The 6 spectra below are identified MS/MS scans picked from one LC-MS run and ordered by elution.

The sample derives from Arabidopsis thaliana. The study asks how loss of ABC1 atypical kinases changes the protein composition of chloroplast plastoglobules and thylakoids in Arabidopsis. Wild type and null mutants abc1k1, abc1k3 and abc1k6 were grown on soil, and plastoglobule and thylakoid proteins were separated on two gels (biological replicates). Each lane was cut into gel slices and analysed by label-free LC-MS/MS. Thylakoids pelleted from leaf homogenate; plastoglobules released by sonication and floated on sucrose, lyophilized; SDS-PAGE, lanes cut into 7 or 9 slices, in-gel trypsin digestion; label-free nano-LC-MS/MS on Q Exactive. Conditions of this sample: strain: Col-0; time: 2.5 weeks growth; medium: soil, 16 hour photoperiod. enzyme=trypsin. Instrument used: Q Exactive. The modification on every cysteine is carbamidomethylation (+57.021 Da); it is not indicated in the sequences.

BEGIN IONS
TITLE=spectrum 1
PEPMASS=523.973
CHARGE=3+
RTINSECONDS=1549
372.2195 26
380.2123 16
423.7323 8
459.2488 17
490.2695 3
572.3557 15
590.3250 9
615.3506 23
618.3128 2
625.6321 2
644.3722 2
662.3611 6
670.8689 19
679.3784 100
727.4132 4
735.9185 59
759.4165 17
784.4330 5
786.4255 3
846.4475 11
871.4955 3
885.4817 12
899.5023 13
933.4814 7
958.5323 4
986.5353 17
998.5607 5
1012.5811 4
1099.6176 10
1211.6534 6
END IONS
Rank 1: VLQTRGETIISPGAK
How sure: near certain
Could also be: none in contention
Annotation:
m/z 372.2195: y4
m/z 459.2488: y5
m/z 615.3506: y12++
m/z 670.8689: y13-NH3++
m/z 679.3784: y13++
m/z 727.4132: y14-NH3++
m/z 735.9185: y14++
m/z 784.4330: b7
m/z 885.4817: b8
m/z 998.5607: b9
m/z 1211.6534: y12-H2O

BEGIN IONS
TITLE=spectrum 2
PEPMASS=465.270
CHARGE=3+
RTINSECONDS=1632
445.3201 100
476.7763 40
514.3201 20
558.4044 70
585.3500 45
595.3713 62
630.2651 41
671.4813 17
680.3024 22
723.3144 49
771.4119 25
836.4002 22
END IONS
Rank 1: GM[+15.9949]FNKELIGKLK
How sure: very likely
Could also be: none in contention
Annotation:
m/z 445.3201: y4
m/z 558.4044: y5
m/z 595.3713: y10++
m/z 671.4813: y6
m/z 723.3144: b6
m/z 836.4002: b7

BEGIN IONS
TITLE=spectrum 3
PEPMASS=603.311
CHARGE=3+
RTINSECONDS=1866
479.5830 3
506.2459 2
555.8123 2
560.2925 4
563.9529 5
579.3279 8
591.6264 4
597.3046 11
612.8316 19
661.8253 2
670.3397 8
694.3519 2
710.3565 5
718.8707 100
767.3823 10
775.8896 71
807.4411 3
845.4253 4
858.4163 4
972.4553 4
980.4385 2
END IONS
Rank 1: EKNPDNFRLDFAVSR
How sure: near certain
Could also be: none in contention
Annotation:
m/z 479.5830: y12+++
m/z 555.8123: y9++
m/z 560.2925: y14+++
m/z 579.3279: y5
m/z 597.3046: prec-H2O+++
m/z 612.8316: y10++
m/z 661.8253: y11-NH3++
m/z 670.3397: y11++
m/z 694.3519: y6
m/z 710.3565: y12-NH3++
m/z 718.8707: y12++
m/z 767.3823: y13-NH3++
m/z 775.8896: y13++
m/z 807.4411: y7

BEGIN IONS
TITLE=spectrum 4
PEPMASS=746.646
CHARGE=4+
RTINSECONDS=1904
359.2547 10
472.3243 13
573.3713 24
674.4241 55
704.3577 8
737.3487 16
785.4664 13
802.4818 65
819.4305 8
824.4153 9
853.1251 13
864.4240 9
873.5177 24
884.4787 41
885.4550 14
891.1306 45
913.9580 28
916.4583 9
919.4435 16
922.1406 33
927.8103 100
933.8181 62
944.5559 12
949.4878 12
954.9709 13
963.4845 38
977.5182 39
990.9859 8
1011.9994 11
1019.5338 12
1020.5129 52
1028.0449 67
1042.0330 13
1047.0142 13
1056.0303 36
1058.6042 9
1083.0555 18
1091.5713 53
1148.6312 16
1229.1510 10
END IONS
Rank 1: ALQNTCLKTWGGRPENVNAAQTTLLAR
How sure: near certain
Could also be: none in contention
Protein's organism: Arabidopsis thaliana
Annotation:
m/z 472.3243: y4
m/z 573.3713: y5
m/z 674.4241: y6
m/z 704.3577: b19+++
m/z 802.4818: y7
m/z 819.4305: y22+++
m/z 853.1251: y23+++
m/z 873.5177: y8
m/z 884.4787: y17++
m/z 891.1306: y24+++
m/z 913.9580: b16++
m/z 933.8181: y25+++
m/z 944.5559: y9
m/z 954.9709: b17-NH3++
m/z 963.4845: b17++
m/z 977.5182: y18++
m/z 1011.9994: b18-NH3++
m/z 1019.5338: y19-NH3++
m/z 1020.5129: b18++
m/z 1028.0449: y19++
m/z 1047.0142: b19-H2O++
m/z 1056.0303: b19++
m/z 1058.6042: y10
m/z 1148.6312: y21++

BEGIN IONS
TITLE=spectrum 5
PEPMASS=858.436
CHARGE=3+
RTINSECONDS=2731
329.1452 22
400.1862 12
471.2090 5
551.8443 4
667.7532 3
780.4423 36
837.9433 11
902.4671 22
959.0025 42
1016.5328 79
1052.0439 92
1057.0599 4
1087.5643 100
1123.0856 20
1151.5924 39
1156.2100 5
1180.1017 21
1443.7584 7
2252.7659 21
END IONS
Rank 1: [+42.0106]-ATGGAAADLEDVQTVDLMSELLRR
How sure: very likely
Could also be: none in contention
Annotation:
m/z 329.1452: b4
m/z 400.1862: b5
m/z 780.4423: y13++
m/z 837.9433: y14++
m/z 902.4671: y15++
m/z 959.0025: y16++
m/z 1016.5328: y17++
m/z 1052.0439: y18++
m/z 1087.5643: y19++
m/z 1123.0856: y20++
m/z 1151.5924: y21++
m/z 1180.1017: y22++
m/z 1443.7584: y12-NH3

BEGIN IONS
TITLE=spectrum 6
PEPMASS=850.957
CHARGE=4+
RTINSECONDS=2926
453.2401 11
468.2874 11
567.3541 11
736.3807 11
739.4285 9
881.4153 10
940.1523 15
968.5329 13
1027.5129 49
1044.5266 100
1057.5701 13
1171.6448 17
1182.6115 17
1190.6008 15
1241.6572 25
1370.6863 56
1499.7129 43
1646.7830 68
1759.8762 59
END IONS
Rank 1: TLLVSAPGLGQYISGAILFEETLYQSTTDGKK
How sure: very likely
Could also be: none in contention
Annotation:
m/z 567.3541: b6-H2O
m/z 736.3807: y7
m/z 739.4285: b8
m/z 1027.5129: y9
m/z 1044.5266: y19++
m/z 1182.6115: y21++
m/z 1241.6572: y11
m/z 1370.6863: y12
m/z 1499.7129: y13
m/z 1646.7830: y14
m/z 1759.8762: y15